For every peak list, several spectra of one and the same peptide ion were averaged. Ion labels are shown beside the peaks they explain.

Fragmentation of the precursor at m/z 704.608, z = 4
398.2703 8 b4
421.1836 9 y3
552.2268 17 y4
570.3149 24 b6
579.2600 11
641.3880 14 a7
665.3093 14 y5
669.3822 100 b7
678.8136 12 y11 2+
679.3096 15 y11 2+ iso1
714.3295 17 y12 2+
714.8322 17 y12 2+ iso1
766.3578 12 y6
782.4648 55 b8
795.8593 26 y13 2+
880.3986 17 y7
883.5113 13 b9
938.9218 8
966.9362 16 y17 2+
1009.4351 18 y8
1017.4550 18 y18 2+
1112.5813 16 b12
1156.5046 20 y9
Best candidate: KLGVGDVITGGDLYATVFENTLMQHH
Confidence: almost certain
Mods: none; Cleavages seen: 16 of 25; Protein match: V-type proton ATPase catalytic subunit A (P49087); Stretches of unproven order: K1-V4, G5-D6, G10-D12, T16-V17, Q24-H26

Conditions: Organism(s): Zea mays. Precursor fragmentation: CID.